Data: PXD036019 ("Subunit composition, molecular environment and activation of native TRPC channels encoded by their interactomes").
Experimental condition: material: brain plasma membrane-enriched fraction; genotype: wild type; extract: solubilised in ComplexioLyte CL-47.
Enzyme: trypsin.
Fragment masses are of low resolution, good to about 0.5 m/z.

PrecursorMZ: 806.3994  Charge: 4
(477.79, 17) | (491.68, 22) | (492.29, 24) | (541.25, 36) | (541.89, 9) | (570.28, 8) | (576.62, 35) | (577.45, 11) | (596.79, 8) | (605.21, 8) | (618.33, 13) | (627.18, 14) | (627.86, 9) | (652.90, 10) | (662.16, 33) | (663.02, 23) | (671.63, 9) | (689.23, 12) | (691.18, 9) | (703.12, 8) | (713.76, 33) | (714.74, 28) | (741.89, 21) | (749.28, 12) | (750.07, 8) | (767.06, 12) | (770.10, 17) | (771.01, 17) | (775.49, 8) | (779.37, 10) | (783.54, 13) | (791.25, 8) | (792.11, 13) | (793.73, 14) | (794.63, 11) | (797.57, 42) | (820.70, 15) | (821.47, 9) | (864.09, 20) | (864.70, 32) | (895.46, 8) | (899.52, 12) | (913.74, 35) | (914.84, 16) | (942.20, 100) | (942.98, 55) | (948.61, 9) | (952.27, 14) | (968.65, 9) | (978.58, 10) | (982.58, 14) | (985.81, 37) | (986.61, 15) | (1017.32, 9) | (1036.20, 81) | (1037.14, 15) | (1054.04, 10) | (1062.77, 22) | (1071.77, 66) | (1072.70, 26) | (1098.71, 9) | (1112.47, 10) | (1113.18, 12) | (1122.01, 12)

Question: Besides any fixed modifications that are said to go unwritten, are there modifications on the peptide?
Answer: Modifications to report: none.

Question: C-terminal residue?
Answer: Arginine, i.e. R.

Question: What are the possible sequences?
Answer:
1) RPQAITEDAVATSGVSTLSSTVSHDSQNAHR	very strong, 99%

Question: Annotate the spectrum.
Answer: 820.70 y15 2+, 864.09 y16 2+ +S, 913.74 y17 2+ +V, 942.20 y18 2+ +G, 985.81 y19 2+ +S, 1036.20 y20 2+ +T, 1071.77 y21 2+ +A, 982.58 b9, 541.25 b10 2+ +V, 899.52 b18 2+, 570.28 y16-H2O 3+, 779.37 b7-NH3, 576.62 y16 3+ or b11 2+

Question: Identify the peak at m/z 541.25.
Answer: m/z 541.25 corresponds to b10 2+, i.e. the first 10 residues (RPQAITEDAV), charge 2+.

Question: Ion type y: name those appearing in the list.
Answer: y15, y16, y17, y18, y19, y20 and y21.